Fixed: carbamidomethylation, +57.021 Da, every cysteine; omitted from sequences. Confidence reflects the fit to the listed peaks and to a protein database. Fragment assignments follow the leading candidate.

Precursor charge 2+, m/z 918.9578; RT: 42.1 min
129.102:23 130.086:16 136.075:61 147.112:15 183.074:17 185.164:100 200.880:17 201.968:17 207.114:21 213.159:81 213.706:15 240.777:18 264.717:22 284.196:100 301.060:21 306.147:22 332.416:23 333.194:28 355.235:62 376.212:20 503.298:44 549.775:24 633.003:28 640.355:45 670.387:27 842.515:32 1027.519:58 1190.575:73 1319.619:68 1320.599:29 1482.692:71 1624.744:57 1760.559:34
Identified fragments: 129.102 -> y1-H2O, 130.086 -> y1-NH3, 136.075 -> imm Y, 147.112 -> y1, 185.164 -> a2, 213.159 -> b2, 284.196 -> b3, 306.147 -> int(AAY), 333.194 -> y2, 355.235 -> b4, 503.298 -> y4, 640.355 -> y5, 1027.519 -> y8, 1190.575 -> y9, 1319.619 -> y10, 1482.692 -> y11, 1624.744 -> y13
Sequence: LVAAYEYCNLHGLWK (0.99)
Calculated monoisotopic mass: 1835.9029 Da
Matched intensity: 72%
Bond coverage: 10 of 14
Protein match: Putative superoxide reductase (HMP0721_1220, E6MGT7)
Residues: 108-122
Organism: Pseudoramibacter alactolyticus

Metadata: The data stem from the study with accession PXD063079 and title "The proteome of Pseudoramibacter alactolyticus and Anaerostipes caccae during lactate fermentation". Organisms in this study: Anaerostipes caccae and Pseudoramibacter alactolyticus. Sample conditions: material: cells; time: mid-exponential phase. Digest: trypsin. Spectra from Q Exactive, fragmentation method HCD.